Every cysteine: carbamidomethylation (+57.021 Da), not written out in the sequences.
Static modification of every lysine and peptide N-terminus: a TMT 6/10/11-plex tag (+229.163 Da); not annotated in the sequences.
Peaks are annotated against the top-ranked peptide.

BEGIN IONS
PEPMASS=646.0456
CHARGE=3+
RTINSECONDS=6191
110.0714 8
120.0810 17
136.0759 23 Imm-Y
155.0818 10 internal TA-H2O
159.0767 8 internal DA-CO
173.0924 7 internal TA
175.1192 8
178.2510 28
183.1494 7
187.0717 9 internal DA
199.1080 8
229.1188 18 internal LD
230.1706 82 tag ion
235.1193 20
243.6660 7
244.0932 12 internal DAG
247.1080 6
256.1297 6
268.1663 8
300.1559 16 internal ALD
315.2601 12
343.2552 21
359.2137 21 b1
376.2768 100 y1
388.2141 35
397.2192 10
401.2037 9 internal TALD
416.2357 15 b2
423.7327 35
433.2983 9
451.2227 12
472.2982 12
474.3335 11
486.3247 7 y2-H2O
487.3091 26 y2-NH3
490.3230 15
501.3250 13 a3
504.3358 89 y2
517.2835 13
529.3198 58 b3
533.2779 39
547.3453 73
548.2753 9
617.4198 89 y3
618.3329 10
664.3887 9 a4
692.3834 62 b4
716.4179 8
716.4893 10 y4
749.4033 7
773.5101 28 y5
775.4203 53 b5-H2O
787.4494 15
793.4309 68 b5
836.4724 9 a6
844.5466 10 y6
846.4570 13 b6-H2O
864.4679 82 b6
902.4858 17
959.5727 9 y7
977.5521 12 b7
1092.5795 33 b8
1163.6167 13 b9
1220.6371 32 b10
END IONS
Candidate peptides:
1) EGLYTALDAGVLQK (prob. 99%)
PTMs: only the fixed ones | Monoisotopic mass: 1935.1083 Da | Error: +3.5 ppm | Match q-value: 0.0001 | From protein: Polynucleotide adenylyltransferase region (Dhaf_3428, B8FPL4) | Residues: 636-649 | Species: Desulfitobacterium hafniense

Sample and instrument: Sample origin: Desulfitobacterium hafniense DCB-2. Recorded for this sample: strain: DCB-2; material: cells; extract: OFF-Gel peptide fraction; fraction: 01. Cleaved with trypsin. Note that the data were acquired on Orbitrap Fusion Lumos with HCD fragmentation.